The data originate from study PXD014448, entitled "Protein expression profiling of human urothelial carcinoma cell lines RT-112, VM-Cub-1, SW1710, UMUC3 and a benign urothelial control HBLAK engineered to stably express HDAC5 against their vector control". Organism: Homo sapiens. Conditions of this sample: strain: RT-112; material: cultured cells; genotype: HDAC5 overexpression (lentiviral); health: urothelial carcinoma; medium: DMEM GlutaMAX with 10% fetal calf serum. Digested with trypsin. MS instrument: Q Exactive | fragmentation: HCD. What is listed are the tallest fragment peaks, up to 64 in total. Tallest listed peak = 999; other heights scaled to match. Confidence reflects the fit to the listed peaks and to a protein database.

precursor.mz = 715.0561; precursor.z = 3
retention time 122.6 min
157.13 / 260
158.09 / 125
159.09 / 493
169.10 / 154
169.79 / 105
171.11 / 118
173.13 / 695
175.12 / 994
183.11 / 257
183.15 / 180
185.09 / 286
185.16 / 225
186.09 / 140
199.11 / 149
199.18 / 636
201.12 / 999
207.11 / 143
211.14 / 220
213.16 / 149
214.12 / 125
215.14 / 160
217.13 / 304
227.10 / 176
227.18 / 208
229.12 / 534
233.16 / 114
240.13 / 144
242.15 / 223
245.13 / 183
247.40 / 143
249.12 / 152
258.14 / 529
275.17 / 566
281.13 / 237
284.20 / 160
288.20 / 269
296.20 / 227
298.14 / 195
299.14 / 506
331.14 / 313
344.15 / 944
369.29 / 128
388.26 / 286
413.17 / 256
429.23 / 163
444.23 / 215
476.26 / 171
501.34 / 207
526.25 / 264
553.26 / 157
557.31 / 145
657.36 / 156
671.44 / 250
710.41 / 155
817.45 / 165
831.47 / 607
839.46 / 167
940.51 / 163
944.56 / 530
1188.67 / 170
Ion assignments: 275.17 -> y_2 +QK, 388.26 -> y_3 +I, 501.34 -> y_4 +L, 671.44 -> y_6 +GI, 831.47 -> y_7 +C(cam), 944.56 -> y_8 +L, 1188.67 -> y_10 +PF, 229.12 -> b_2 +LD, 344.15 -> b_3 +D, 258.14 -> y_2-NH3, 526.25 -> b_5-H2O, 201.12 -> a_2, 281.13 -> internal PSN-H2O, 284.20 -> internal GIL, 299.14 -> internal PSN, 331.14 -> internal LC(cam)G, 429.23 -> internal DLSL, 444.23 -> internal LC(cam)GI
Suggested sequence: LDDLSLPSNPFLC(cam)GILIQK [99%]
Mods: carbamidomethylation on C13; Precursor mass error: +3.3 ppm; Matched intensity: 44%; Backbone bonds with an ion: 9 of 18; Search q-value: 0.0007; Source protein: Zinc finger FYVE domain-containing protein 16 (ZFYVE16, Q7Z3T8); Location: 1162-1180; Precursor neutral mass: 2142.146 Da; Order not fixed by the main ion series: L1-D2, L4-N9, P10-F11, G14-I15, Q18-K19